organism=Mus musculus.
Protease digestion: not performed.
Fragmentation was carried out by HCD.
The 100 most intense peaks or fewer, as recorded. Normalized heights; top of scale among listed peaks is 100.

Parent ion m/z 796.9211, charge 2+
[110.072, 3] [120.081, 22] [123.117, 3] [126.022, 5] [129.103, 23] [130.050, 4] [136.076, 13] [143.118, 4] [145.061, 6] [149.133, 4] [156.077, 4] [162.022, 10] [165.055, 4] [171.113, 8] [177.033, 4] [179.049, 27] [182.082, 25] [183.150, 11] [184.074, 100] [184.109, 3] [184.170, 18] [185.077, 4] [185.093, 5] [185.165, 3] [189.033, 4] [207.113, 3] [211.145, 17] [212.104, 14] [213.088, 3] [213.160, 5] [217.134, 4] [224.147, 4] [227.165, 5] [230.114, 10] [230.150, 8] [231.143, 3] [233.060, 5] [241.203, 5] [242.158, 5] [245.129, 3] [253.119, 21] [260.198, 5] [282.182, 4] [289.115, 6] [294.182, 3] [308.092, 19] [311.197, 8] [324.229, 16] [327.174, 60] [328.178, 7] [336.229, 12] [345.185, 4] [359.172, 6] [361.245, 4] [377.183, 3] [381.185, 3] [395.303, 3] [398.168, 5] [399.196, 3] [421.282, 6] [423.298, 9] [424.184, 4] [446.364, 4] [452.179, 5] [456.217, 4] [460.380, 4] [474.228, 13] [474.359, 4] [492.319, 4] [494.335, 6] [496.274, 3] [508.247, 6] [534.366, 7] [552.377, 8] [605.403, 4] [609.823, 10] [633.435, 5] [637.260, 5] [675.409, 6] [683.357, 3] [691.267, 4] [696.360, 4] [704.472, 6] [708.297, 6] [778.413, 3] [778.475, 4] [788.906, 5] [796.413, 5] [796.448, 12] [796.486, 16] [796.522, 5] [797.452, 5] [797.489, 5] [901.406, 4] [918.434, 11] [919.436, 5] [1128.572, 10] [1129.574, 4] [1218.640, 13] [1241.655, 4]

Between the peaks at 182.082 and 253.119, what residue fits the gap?
The gap amounts to 71.037; the matching residue is alanine (A) at residue mass 71.037.

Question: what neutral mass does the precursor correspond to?
A neutral mass of 1591.828 Da follows from (m/z − 1.00728) × 2.

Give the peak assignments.
182.082  y1+
253.119  y2+
136.076  immonium Y
918.434  b9+
1128.572  b11+
708.297  b7+
289.115  b3+
675.409  y6+
452.179  b4+
919.436  b9+ M+1
637.260  b6+
1129.574  b11+ M+1
1241.655  b12+
901.406  b9-NH3+
424.184  a4+
691.267  b7-NH3+

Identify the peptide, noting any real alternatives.
SSNYGQAPLPLLVAY
Probability: 0.99

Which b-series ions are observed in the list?
b3, b4, b6, b7, b9, b11 and b12.